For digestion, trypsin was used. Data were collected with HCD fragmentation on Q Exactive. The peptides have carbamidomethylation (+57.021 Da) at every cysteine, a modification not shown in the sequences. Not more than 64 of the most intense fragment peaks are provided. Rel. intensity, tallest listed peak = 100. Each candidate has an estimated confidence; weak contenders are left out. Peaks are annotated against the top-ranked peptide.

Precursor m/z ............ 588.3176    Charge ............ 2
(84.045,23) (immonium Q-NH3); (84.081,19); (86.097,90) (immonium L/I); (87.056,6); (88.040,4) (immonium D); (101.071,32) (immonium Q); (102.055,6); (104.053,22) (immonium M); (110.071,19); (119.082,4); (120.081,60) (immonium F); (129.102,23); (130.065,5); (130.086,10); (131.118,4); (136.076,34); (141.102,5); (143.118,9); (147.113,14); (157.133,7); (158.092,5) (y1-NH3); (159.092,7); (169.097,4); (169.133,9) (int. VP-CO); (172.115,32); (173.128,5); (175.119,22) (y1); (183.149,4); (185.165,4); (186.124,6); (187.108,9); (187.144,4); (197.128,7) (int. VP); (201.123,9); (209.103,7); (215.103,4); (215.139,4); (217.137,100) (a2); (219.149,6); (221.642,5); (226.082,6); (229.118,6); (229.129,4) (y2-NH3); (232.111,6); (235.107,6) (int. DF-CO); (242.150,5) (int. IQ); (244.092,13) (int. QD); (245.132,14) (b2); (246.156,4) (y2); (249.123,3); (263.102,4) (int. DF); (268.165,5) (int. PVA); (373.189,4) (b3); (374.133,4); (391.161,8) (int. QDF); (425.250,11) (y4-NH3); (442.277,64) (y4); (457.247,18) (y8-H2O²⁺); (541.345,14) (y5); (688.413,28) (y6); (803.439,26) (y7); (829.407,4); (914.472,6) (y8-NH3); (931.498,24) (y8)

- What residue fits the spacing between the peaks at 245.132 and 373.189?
  The separation is 128.057, consistent with glutamine (Q) at residue mass 128.059.

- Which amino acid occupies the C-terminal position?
  Arginine, R.

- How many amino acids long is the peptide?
  The peptide has 10 residues.

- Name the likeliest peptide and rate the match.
  MIQDFVPVAR
ID confidence: 0.99

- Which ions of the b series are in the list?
  b2 and b3.

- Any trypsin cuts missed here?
  It has none.